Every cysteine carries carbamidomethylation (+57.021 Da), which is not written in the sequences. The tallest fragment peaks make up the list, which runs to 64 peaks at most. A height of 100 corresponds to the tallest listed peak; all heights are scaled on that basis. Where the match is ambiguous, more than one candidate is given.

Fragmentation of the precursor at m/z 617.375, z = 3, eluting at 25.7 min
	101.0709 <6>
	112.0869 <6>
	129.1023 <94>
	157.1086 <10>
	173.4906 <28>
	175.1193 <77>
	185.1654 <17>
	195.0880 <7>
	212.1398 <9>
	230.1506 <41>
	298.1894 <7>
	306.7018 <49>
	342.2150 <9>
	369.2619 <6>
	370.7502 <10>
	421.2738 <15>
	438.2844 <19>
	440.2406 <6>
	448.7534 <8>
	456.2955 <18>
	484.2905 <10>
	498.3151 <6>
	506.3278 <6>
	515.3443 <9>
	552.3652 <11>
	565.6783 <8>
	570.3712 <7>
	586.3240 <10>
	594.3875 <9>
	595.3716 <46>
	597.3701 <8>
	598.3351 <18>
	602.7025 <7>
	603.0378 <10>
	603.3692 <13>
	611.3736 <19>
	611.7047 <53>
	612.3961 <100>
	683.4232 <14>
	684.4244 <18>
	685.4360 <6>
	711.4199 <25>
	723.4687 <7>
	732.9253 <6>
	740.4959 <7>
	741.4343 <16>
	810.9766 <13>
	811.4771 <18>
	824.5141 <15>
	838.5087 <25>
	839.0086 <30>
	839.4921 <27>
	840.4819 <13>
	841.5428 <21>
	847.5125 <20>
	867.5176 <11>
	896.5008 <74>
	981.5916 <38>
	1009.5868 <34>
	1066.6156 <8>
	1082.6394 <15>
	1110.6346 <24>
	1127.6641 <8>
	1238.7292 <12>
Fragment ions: 175.1193: y(1) +R, 515.3443: y(4) +AIR, 612.3961: y(5) +P, 306.7018: y(5)^2, 740.4959: y(6) +K, 370.7502: y(6)^2, 841.5428: y(7) +T, 421.2738: y(7)^2, 506.3278: y(9)^2 +GI, 741.4343: y(13)^2, 369.2619: b(3) +VLR, 484.2905: b(4) +D, 598.3351: b(5) +N, 711.4199: b(6) +I, 896.5008: b(8) +QG, 448.7534: b(8)^2, 1009.5868: b(9) +I, 1110.6346: b(10) +T, 1238.7292: b(11) +K, 838.5087: b(15)^2, 157.1086: y(1)-H2O, 498.3151: y(4)-NH3, 595.3716: y(5)-NH3, 298.1894: y(5)-NH3^2, 723.4687: y(6)-NH3, 824.5141: y(7)-NH3, 732.9253: y(13)-NH3^2, 810.9766: y(14)-NH3^2, 867.5176: y(15)-NH3^2, 440.2406: b(8)-NH3^2, 185.1654: a(2), 456.2955: a(4), 683.4232: a(6), 981.5916: a(9), 1082.6394: a(10), 611.3736: precursor-H2O^3, 611.7047: precursor-NH3^3, 212.1398: int. TK-H2O, 230.1506: int. TK, 438.2844: int. PAIR, 101.0709: immonium Q, 112.0869: immonium R-NH3, 811.4771: y(14)-NH3^2 isotope, 839.0086: b(15)^2 isotope
Rank 1: VLRDNIQGITKPAIRR [high, 99%]
Molecular formula: C80H144N28O22 | Intensity explained: 75% | Cleavages seen: 11 of 15 | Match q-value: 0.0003 | Organism: Homo sapiens | Observed mass: 1849.103 Da | Order not shown by the fragments: V1-R3, A13-R15

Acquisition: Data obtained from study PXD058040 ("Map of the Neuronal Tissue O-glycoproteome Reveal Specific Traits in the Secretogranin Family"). The origin of the sample is Homo sapiens. Sample conditions: strain: SH-SY5Y; material: conditioned culture medium (secretome); genotype: wild type; medium: serum-free RPMI. The protease here was trypsin. The measurements used Orbitrap Fusion as the mass spectrometer and HCD for fragmentation.